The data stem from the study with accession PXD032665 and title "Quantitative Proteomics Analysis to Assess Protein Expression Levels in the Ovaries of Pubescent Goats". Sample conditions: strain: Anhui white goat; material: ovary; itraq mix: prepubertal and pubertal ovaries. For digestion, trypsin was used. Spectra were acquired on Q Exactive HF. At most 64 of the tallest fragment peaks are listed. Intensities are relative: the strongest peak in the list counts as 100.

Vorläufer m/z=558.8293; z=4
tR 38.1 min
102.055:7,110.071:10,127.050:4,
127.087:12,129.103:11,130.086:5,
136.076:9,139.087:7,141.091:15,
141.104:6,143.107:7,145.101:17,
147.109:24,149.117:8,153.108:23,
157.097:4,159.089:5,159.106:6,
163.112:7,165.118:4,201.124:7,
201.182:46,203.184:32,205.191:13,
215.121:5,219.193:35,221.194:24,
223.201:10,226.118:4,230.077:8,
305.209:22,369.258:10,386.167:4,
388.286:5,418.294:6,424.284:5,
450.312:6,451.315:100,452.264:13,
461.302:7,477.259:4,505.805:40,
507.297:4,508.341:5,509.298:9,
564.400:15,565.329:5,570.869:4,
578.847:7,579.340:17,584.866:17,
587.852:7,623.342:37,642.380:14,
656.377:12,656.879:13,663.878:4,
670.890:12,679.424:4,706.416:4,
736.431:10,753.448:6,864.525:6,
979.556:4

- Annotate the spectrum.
  y1 at 451.315 | y2 at 564.400 | y3 at 679.424 | b2 at 509.298 | b3 at 623.342 | b4 at 736.431 | b5(2+) at 584.866 | b6(2+) at 642.380 | b7(2+) at 670.890 | a1 at 424.284 | internal-N[+0.9840]GVN at 386.167 | whole tag at 305.209

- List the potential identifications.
  [+304.2054]-FGNLK[+304.2054]N[+0.9840]GVNDIK[+304.2054] (0.99)

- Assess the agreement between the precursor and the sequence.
  The expected m/z is 558.8333, making the error -7.2 ppm.

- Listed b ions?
  b2, b3, b4, b5, b6 and b7.